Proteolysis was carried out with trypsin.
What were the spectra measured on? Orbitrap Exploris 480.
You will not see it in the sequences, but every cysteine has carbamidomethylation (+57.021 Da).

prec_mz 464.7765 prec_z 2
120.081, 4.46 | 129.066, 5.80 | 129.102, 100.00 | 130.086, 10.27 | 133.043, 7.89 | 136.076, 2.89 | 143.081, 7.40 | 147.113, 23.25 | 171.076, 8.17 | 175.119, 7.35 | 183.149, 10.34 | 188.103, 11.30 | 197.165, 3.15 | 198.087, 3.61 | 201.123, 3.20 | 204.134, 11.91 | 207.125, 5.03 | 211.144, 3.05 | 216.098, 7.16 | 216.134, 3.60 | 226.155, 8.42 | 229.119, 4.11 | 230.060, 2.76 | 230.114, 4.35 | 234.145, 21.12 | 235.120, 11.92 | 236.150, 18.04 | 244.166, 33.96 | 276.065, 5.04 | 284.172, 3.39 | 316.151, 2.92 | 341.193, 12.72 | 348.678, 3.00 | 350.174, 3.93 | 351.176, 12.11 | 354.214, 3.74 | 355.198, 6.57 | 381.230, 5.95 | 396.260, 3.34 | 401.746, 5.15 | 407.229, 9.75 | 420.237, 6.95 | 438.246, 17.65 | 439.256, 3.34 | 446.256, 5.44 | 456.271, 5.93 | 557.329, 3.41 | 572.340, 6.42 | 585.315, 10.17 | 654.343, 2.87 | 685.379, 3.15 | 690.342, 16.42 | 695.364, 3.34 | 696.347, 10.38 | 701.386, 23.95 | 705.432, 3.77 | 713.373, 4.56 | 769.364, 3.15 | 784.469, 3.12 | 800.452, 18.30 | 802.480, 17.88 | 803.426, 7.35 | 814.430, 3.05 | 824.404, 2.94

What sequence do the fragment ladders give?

With m/z 464.7765 and charge 2+, the precursor has a neutral mass of 927.538 Da.

y fragments, read from the C-terminus, starting with one water and one proton (19.018):
y1 147.113: +128.095 = K
y2 244.166: +97.053 = P
y(n) 572.340: +328.174 = a gap, left open
y(n) 701.386: +129.046 = E
y(n) 800.452: +99.066 = V
Interval from the last y ion to the full peptide (MH+): 128.09 = K

Sequence with mass gaps: KVE[gap 328.174]PK.

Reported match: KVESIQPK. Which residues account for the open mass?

328.174: SIQ, 328.175 by calculation
Whole peptide: calculated 927.539 Da, measured 927.538.

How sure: almost certain
Interpreted peaks:
147.113: y1
244.166: y2
572.340: y5
701.386: y6
800.452: y7
557.329: b5
129.102: y1-H2O
130.086: y1-NH3
226.155: y2-H2O
354.214: y3-H2O
355.198: y3-NH3
211.144: b2-NH3
316.151: int VES
Probably co-isolated: NTQFPHGK, charge 2, m/z 464.74; its peaks: y2 204.134, b2 216.098, y3 341.193, y4 438.246, y5 585.315, y6 713.373